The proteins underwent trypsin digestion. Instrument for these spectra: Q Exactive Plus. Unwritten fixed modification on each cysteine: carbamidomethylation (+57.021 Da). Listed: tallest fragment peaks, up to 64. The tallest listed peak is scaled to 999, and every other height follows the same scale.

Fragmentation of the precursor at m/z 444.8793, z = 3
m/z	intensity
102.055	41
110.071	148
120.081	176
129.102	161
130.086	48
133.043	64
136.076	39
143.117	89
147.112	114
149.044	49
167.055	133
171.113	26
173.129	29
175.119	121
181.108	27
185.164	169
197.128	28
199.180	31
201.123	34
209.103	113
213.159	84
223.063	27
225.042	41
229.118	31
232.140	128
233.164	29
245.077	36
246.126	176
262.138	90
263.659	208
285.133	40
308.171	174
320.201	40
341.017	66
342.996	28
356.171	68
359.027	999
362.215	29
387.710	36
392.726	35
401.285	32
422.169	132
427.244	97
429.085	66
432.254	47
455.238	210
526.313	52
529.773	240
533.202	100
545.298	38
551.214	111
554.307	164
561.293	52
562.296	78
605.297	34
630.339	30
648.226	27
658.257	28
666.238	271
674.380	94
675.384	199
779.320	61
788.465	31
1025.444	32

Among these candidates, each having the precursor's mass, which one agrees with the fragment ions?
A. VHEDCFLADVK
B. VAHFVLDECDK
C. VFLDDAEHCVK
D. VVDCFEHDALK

B, VAHFVLDECDK. Matched b and y ion counts: 3 for A, 10 for B, 1 for C and 1 for D.

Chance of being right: 99%
Peak labels: 102.055 is imm E; 110.071 is imm H; 120.081 is imm F; 129.102 is y1-H2O; 130.086 is y1-NH3; 133.043 is imm C(cam); 143.117 is a2; 147.112 is y1; 171.113 is b2; 262.138 is y2; 308.171 is b3; 356.171 is internal AHF; 422.169 is y3; 427.244 is a4; 455.238 is b4; 526.313 is a5; 533.202 is y4-H2O; 551.214 is y4; 554.307 is b5; 648.226 is y5-H2O; 666.238 is y5; 779.320 is y6